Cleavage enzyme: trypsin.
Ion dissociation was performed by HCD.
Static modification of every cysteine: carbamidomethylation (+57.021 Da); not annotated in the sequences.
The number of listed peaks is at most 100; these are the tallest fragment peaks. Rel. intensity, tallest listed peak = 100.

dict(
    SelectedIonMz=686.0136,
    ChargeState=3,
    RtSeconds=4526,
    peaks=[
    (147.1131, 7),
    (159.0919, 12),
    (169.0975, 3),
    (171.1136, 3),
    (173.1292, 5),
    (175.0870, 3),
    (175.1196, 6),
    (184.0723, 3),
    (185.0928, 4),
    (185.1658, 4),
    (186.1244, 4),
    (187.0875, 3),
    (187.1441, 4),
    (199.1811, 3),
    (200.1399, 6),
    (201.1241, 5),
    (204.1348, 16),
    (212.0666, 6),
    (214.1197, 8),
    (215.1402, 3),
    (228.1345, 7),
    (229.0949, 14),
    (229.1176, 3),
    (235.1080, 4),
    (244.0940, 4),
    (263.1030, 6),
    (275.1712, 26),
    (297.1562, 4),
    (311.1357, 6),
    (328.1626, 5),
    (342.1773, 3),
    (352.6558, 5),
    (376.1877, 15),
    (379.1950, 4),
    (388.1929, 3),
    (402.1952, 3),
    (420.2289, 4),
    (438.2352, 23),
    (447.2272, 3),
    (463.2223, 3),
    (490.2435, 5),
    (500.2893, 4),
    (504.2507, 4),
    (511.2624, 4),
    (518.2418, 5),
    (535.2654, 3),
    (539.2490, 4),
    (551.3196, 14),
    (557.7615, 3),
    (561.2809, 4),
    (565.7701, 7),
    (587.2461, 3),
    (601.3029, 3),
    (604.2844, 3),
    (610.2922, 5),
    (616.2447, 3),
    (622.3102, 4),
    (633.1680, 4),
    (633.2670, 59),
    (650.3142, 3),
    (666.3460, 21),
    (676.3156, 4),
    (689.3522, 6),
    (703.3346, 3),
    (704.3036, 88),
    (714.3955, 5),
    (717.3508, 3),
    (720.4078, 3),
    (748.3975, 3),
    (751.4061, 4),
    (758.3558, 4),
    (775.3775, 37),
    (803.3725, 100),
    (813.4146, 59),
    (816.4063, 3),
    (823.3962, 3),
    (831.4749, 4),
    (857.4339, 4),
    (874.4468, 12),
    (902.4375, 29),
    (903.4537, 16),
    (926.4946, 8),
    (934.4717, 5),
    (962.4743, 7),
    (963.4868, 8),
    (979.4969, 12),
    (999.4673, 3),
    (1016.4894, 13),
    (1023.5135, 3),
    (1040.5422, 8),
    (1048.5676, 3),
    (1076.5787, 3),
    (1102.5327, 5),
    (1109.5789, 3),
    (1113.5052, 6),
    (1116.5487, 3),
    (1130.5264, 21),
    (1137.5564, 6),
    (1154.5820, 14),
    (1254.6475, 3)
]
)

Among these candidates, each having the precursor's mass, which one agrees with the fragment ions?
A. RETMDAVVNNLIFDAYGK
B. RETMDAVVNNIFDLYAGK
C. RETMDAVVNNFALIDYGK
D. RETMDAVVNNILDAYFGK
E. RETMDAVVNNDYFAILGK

Option B. Matches (b and y ions) = 18 for A, 20 for B, 15 for C, 17 for D and 15 for E.

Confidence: high, 99%
Peak identities:
- 147.11: y1
- 204.13: y2
- 275.17: y3
- 438.24: y4
- 551.32: y5
- 666.35: y6
- 813.41: y7
- 926.49: y8
- 1040.54: y9
- 1154.58: y10
- 518.24: b4
- 633.27: b5
- 704.30: b6
- 352.66: b6^2+
- 803.37: b7
- 902.44: b8
- 1016.49: b9
- 1130.53: b10
- 565.77: b10^2+
- 622.31: b11^2+
- 186.12: y2-18
- 1023.51: y9-17
- 1137.56: y10-17
- 616.24: b5-17
- 1113.51: b10-17
- 490.24: a4
- 775.38: a7
- 874.45: a8
- 1102.53: a10
- 171.11: internal AV
- 200.14: internal NI-28
- 201.12: internal DL-28
- 214.12: internal VN
- 228.13: internal NI
- 229.09: internal NN
- 229.12: internal DL
- 235.11: internal YA
- 263.10: internal FD
- 328.16: internal VNN
- 342.18: internal NNI
- 376.19: internal IFD
- 463.22: internal DLYA
- 539.25: internal FDLY